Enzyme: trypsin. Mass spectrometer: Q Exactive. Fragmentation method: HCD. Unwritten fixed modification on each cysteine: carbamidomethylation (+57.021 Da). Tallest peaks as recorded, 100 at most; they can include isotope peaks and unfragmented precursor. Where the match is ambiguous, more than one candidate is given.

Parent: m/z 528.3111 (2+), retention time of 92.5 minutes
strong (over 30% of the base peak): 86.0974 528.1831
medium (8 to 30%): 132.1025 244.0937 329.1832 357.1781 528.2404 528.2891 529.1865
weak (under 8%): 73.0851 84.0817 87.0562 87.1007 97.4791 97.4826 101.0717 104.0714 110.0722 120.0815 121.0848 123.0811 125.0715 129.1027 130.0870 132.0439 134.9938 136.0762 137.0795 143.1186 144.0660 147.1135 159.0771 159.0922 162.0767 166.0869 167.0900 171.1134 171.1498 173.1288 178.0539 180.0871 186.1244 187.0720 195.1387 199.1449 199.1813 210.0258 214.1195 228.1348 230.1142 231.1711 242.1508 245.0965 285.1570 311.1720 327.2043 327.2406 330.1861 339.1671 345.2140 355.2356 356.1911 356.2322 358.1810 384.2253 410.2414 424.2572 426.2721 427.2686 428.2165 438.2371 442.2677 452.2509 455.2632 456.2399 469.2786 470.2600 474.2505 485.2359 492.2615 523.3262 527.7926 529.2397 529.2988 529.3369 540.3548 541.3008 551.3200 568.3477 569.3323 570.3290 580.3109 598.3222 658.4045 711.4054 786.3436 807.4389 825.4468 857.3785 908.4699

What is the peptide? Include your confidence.
#1 DAGIIAGLNVL 0.99

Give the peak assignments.
86.0974 = imm(L/I), 87.0562 = imm(N), 87.1007 = imm(L/I) isotope, 132.1025 = y_1, 143.1186 = int(GI-CO), 159.0771 = a_2, 171.1134 = int(GI), 186.1244 = int(NV-CO), 187.0720 = b_2, 214.1195 = int(NV), 228.1348 = int(LN), 231.1711 = y_2, 242.1508 = int(AGI), 244.0937 = b_3, 245.0965 = b_3 isotope, 285.1570 = int(GLN), 327.2043 = y_3-H2O, 329.1832 = a_4, 330.1861 = a_4 isotope, 339.1671 = b_4-H2O, 345.2140 = y_3, 355.2356 = int(AGII), 356.1911 = int(AGLN), 357.1781 = b_4, 358.1810 = b_4 isotope, 384.2253 = int(GLNV), 442.2677 = a_5, 452.2509 = b_5-H2O, 470.2600 = b_5, 541.3008 = b_6, 569.3323 = y_6-NH3, 570.3290 = a_7, 580.3109 = b_7-H2O, 598.3222 = b_7, 711.4054 = b_8, 807.4389 = b_9-H2O, 825.4468 = b_9

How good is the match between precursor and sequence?
Against the calculated m/z of 528.3084, the error is +5.1 ppm.